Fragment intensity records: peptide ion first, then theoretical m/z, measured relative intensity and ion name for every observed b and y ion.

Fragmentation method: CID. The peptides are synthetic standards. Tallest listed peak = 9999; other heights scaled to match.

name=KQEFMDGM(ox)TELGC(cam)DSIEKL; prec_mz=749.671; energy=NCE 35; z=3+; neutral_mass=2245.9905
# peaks
(257.161, 229) = b2,
(260.197, 292) = y2,
(267.140, 133) = b4(2+),
(295.181, 289) = y5(2+),
(352.695, 335) = y6(2+),
(386.203, 142) = b3,
(389.239, 624) = y3,
(390.173, 406) = b6(2+),
(461.221, 395) = y8(2+),
(492.202, 562) = b8(2+),
(502.324, 582) = y4,
(533.272, 785) = b4,
(582.284, 322) = y10(2+),
(589.356, 1783) = y5,
(607.247, 1250) = b10(2+),
(663.789, 3225) = b11(2+),
(664.312, 1826) = b5,
(692.300, 3078) = b12(2+),
(704.383, 1199) = y6,
(706.326, 9999) = y12(2+),
(734.837, 4709) = y13(2+),
(772.315, 513) = b13(2+),
(779.339, 1079) = b6,
(792.350, 479) = y14(2+),
(829.828, 621) = b14(2+),
(836.361, 279) = b7,
(864.413, 1049) = y7,
(873.344, 3960) = b15(2+),
(921.435, 2069) = y8,
(929.886, 1311) = b16(2+),
(931.404, 657) = y16(2+),
(983.396, 840) = b8,
(994.408, 7904) = b17(2+),
(995.926, 4855) = y17(2+),
(1034.519, 804) = y9,
(1059.955, 4087) = y18(2+),
(1084.444, 272) = b9,
(1163.561, 295) = y10,
(1213.486, 516) = b10,
(1264.609, 228) = y11,
(1326.570, 166) = b11,
(1411.644, 28) = y12,
(1468.666, 113) = y13

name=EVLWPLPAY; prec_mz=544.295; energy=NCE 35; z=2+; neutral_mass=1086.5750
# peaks
(182.081, 2883) = y1,
(229.118, 527) = b2,
(253.118, 716) = y2,
(342.202, 527) = b3,
(350.171, 6176) = y3,
(463.255, 1012) = y4,
(528.282, 7455) = b4,
(560.308, 9999) = y5,
(625.334, 167) = b5,
(738.419, 4829) = b6,
(746.387, 829) = y6,
(835.471, 556) = b7,
(859.471, 87) = y7,
(906.508, 4873) = b8,
(958.540, 468) = y8

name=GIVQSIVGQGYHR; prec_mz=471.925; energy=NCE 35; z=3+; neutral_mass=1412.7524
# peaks
(156.593, 7) = y2(2+),
(171.113, 504) = b2,
(175.119, 18) = y1,
(238.124, 4) = y3(2+),
(266.635, 13) = y4(2+),
(270.181, 327) = b3,
(312.178, 7) = y2,
(330.664, 27) = y5(2+),
(359.175, 168) = y6(2+),
(398.240, 113) = b4,
(408.709, 203) = y7(2+),
(465.251, 292) = y8(2+),
(485.272, 53) = b5,
(508.767, 1521) = y9(2+),
(532.263, 27) = y4,
(572.797, 1728) = y10(2+),
(598.356, 59) = b6,
(622.331, 9999) = y11(2+),
(660.321, 5) = y5,
(697.424, 31) = b7,
(717.343, 27) = y6,
(754.446, 3) = b8,
(816.411, 16) = y7,
(882.504, 2) = b9,
(929.495, 2) = y8,
(1016.527, 5) = y9,
(1102.589, 1) = b11

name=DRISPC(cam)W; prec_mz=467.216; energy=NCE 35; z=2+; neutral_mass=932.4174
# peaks
(205.097, 3877) = y1,
(236.629, 11) = b4(2+),
(272.135, 677) = b2,
(285.156, 39) = b5(2+),
(365.128, 1455) = y2,
(365.171, 1455) = b6(2+),
(385.219, 575) = b3,
(409.703, 38) = y6(2+),
(462.181, 772) = y3,
(472.251, 2140) = b4,
(549.213, 457) = y4,
(569.304, 91) = b5,
(662.297, 400) = y5,
(729.335, 9999) = b6,
(818.398, 3) = y6

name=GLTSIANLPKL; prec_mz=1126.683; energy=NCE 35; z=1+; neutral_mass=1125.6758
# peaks
(357.250, 1080) = y3,
(359.193, 72) = b4,
(470.334, 1570) = y4,
(472.277, 410) = b5,
(543.314, 274) = b6,
(584.377, 2137) = y5,
(655.414, 3589) = y6,
(657.357, 972) = b7,
(768.498, 881) = y7,
(770.441, 9999) = b8,
(855.530, 948) = y8,
(867.493, 556) = b9,
(956.578, 1197) = y9,
(995.588, 1704) = b10,
(1069.662, 137) = y10

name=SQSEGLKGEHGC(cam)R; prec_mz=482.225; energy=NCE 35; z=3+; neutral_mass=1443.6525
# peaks
(168.078, 10) = y2(2+),
(175.119, 97) = y1,
(216.098, 853) = b2,
(265.119, 207) = y4(2+),
(303.130, 163) = b3,
(335.150, 38) = y2,
(358.151, 268) = y6(2+),
(365.690, 45) = b7(2+),
(392.171, 228) = y3,
(394.201, 105) = b8(2+),
(422.198, 298) = y7(2+),
(432.173, 201) = b4,
(458.722, 438) = b9(2+),
(489.194, 14) = b5,
(507.251, 1216) = y9(2+),
(527.252, 189) = b10(2+),
(529.230, 218) = y4,
(571.772, 1245) = y10(2+),
(602.278, 186) = b6,
(615.288, 9999) = y11(2+),
(635.778, 113) = b12(2+),
(658.273, 117) = y5,
(715.294, 207) = y6,
(730.373, 25) = b7,
(787.394, 8) = b8,
(843.389, 34) = y7,
(916.437, 43) = b9,
(956.473, 2) = y8

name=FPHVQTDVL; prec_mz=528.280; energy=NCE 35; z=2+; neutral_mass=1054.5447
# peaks
(231.170, 734) = y2,
(245.128, 48) = b2,
(305.161, 2) = b5(2+),
(346.197, 109) = y3,
(382.187, 224) = b3,
(413.198, 1238) = b7(2+),
(447.245, 546) = y4,
(462.732, 9999) = b8(2+),
(481.256, 394) = b4,
(575.304, 294) = y5,
(609.314, 1150) = b5,
(674.372, 120) = y6,
(710.362, 531) = b6,
(811.431, 71) = y7,
(825.389, 2494) = b7,
(908.484, 41) = y8,
(924.457, 6552) = b8

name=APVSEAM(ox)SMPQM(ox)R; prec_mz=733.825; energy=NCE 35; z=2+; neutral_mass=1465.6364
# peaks
(268.166, 479) = b3,
(322.154, 191) = y2,
(355.198, 259) = b4,
(383.173, 204) = y6(2+),
(450.213, 154) = y3,
(484.240, 1200) = b5,
(492.209, 194) = y8(2+),
(547.266, 9999) = y4,
(555.277, 1728) = b6,
(600.246, 811) = y10(2+),
(678.306, 457) = y5,
(698.307, 1317) = y12(2+),
(765.338, 275) = y6,
(789.345, 125) = b8,
(912.374, 2462) = y7,
(920.385, 5414) = b9,
(983.411, 3083) = y8,
(1017.438, 32) = b10,
(1112.453, 867) = y9,
(1145.497, 354) = b11,
(1199.485, 1781) = y10,
(1292.532, 534) = b12,
(1298.554, 714) = y11

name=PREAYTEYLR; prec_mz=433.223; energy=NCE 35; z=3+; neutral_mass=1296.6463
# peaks
(175.119, 1057) = y1,
(192.106, 71) = b3(2+),
(226.137, 619) = y3(2+),
(227.624, 287) = b4(2+),
(254.161, 385) = b2,
(288.203, 2070) = y2,
(290.658, 209) = y4(2+),
(309.156, 2071) = b5(2+),
(341.182, 3154) = y5(2+),
(359.680, 2705) = b6(2+),
(383.204, 344) = b3,
(422.714, 358) = y6(2+),
(424.201, 4438) = b7(2+),
(451.266, 9999) = y3,
(454.241, 1603) = b4,
(458.232, 9) = y7(2+),
(505.733, 1242) = b8(2+),
(522.753, 11) = y8(2+),
(562.275, 539) = b9(2+),
(580.309, 5473) = y4,
(600.804, 93) = y9(2+),
(617.304, 4148) = b5,
(681.357, 2595) = y5,
(718.352, 987) = b6,
(844.420, 67) = y6,
(847.394, 575) = b7,
(915.457, 3) = y7,
(1010.458, 40) = b8

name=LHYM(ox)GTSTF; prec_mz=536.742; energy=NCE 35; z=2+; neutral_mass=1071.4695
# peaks
(166.086, 3601) = y1,
(251.150, 1734) = b2,
(267.134, 3008) = y2,
(281.128, 204) = b4(2+),
(354.166, 3274) = y3,
(360.163, 350) = b6(2+),
(403.679, 87) = b7(2+),
(414.214, 1110) = b3,
(454.203, 3300) = b8(2+),
(455.214, 1223) = y4,
(512.235, 1940) = y5,
(561.249, 2707) = b4,
(618.270, 531) = b5,
(659.271, 729) = y6,
(719.318, 8149) = b6,
(806.350, 3398) = b7,
(822.334, 2289) = y7,
(907.398, 9999) = b8,
(959.393, 39) = y8